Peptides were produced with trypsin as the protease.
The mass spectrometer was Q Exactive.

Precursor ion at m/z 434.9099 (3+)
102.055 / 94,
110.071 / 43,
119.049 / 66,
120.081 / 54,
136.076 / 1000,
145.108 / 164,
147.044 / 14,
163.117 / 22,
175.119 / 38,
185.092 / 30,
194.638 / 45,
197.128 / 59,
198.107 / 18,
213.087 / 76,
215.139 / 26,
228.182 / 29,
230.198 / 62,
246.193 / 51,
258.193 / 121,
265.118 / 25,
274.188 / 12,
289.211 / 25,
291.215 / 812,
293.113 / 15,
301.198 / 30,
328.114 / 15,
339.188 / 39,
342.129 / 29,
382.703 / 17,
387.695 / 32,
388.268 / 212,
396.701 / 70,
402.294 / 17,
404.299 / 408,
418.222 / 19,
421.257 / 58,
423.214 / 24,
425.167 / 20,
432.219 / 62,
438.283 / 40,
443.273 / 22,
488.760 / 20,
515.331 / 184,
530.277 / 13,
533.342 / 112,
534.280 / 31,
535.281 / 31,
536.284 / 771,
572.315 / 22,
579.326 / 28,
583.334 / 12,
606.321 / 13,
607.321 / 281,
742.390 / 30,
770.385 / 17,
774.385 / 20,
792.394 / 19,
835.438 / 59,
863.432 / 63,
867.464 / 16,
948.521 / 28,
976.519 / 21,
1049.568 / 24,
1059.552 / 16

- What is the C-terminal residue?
  Lysine (K)

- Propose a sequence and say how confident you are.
  [+144.1021]-LYDAYELK[+144.1021] (99%)

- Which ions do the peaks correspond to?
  {"291.215": "y1", "404.299": "y2", "533.342": "y3", "258.193": "b1", "421.257": "b2", "536.284": "b3", "607.321": "b4", "770.385": "b5", "274.188": "y1-NH3", "515.331": "y3-H2O", "230.198": "a1", "579.326": "a4", "742.390": "a5", "265.118": "internal YE-CO", "293.113": "internal YE", "102.055": "immonium E", "136.076": "immonium Y", "145.108": "tag ion"}

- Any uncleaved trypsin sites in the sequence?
  Count: 0.

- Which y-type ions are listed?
  y1, y2 and y3.